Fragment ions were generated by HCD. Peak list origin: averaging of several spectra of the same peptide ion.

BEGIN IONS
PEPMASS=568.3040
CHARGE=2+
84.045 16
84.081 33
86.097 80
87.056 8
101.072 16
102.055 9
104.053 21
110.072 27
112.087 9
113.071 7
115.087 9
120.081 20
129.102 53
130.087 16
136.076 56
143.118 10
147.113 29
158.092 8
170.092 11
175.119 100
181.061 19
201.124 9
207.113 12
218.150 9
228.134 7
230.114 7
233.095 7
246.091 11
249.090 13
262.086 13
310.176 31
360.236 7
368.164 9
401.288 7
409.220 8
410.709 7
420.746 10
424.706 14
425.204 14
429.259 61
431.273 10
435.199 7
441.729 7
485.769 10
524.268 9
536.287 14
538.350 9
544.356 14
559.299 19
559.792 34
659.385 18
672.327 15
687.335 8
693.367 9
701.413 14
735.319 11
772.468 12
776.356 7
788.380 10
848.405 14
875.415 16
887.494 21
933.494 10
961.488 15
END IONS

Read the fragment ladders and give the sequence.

Precursor at m/z 568.3040 and 2+, hence neutral mass 1134.593 Da.

Reading the y ions from the C-terminus, with water plus a proton (19.018) as the start:
y1 175.119: +156.101 = R
y3 401.288: +226.169 = perhaps L/I + L/I
y4 538.350: +137.062 = H
y5 701.413: +163.063 = Y
MH+ exceeds the last y ion by 434.19, corresponding to residues left unassigned

b ions in order from the N-terminus, measured from a proton (1.007):
b? 435.199: +434.192 = residues left unassigned
b? 735.319: +300.120 = a gap, perhaps H + Y, or N + W
b? 848.405: +113.086 = L/I
b? 961.488: +113.083 = L/I
From the last b ion to the whole peptide (MH+, less water): 156.10 = R

From these steps alone: (434.192 Da)YHLLR. L is written for L/I.

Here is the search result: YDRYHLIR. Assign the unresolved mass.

- YDR: calculated 434.191, observed 434.192
Its calculated mass is 1134.593 Da, and the precursor gives 1134.593.

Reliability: 99%
Fragment ions: 175.12 [y1], 86.10 [Imm-L/I], 429.26 [y6(2+)], 136.08 [Imm-Y], 559.79 [precursor-NH3(2+)], 110.07 [Imm-H], 559.30 [precursor-H2O(2+)], 961.49 [b7], 701.41 [y5], 848.41 [b6], 425.20 [b6(2+) M+1], 424.71 [b6(2+)], 735.32 [b5], 420.75 [y6-NH3(2+)], 933.49 [a7], 368.16 [b5(2+)], 112.09 [Imm-R-NH3], 538.35 [y4], 158.09 [y1-NH3], 435.20 [b3], 401.29 [y3]